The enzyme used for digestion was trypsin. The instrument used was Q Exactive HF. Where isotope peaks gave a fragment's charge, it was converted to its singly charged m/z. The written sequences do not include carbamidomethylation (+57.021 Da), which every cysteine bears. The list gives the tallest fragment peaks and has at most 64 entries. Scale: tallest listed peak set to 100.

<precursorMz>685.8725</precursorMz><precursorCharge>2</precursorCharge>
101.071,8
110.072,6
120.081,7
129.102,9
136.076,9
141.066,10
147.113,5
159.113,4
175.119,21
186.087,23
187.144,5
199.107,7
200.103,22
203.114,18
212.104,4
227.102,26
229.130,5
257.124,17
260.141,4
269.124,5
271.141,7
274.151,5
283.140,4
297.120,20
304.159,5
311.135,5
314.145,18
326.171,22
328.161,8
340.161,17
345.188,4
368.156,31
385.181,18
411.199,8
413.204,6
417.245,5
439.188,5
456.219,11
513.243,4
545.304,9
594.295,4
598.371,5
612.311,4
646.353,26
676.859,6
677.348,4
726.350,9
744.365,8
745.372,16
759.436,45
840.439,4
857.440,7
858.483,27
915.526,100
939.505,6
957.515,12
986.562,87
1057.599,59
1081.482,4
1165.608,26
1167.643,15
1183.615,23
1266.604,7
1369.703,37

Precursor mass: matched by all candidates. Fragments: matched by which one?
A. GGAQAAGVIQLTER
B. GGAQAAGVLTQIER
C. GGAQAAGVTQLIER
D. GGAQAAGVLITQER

The answer is B. Matching the b and y ions to the spectrum gives 13 for A, 15 for B, 13 for C and 13 for D.

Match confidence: 99%
Matched peaks: 101.071 Imm-Q, 175.119 y1, 186.087 b3, 200.103 int(AQ), 257.124 int(GAQ), 271.141 int(AQA), 297.120 b4-NH3, 304.159 y2, 314.145 b4, 328.161 int(GAQA), 368.156 b5-NH3, 385.181 b5, 417.245 y3, 456.219 b6, 513.243 b7, 545.304 y4, 594.295 b8-H2O, 612.311 b8, 646.353 y5, 759.436 y6, 915.526 y8, 986.562 y9, 1057.599 y10, 1167.643 y11-H2O